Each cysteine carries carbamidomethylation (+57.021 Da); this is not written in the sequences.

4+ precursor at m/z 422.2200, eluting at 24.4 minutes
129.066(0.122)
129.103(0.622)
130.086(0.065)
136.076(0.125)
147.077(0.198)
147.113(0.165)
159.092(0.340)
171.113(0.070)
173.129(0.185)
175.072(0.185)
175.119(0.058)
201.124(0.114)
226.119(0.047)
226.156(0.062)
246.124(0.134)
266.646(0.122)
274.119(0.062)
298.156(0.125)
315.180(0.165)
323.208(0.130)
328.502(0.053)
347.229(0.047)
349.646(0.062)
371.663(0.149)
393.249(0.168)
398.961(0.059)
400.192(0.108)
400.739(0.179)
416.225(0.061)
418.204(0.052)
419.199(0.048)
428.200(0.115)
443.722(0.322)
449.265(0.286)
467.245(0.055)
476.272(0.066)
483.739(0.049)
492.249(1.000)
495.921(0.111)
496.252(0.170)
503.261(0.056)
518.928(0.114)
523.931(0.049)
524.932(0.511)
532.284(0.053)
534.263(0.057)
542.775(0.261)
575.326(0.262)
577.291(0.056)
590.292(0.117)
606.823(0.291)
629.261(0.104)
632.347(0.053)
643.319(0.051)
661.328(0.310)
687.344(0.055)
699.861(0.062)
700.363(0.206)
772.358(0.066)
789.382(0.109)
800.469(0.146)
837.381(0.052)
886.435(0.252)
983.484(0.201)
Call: ISSWKTPPQENRDK
ID confidence: 0.99
Runners-up: none close
Modifications: none | From protein: T-complex protein 10A homolog 1 (TCP10L, Q8TDR4) | Protein's organism: Homo sapiens | Measured neutral mass: 1684.851 Da
Peaks accounted for:
- y1, 147.113
- y4, 532.284
- y4++, 266.646
- y5, 661.328
- y6, 789.382
- y7, 886.435
- y7++, 443.722
- y8, 983.484
- y8++, 492.249
- y8+++, 328.502
- y9++, 542.775
- y10++, 606.823
- y11++, 699.861
- y12+++, 495.921
- y13+++, 524.932
- b2, 201.124
- y1-H2O, 129.103
- y1-NH3, 130.086
- y5-H2O, 643.319
- y6-NH3, 772.358
- y8-NH3++, 483.739
- y9-NH3++, 534.263
- a2, 173.129
- internal-SS-CO, 147.077
- internal-SS, 175.072
- internal-PQ, 226.119
- internal-SW-CO, 246.124
- internal-SW, 274.119
- internal-WK, 315.180
- internal-ENR, 400.192
- internal-SWKT, 503.261
- imm. W, 159.092
- y12+++ isotope, 496.252

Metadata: The sample was taken from Homo sapiens. Protein cleavage by trypsin. Fragmentation technique: HCD.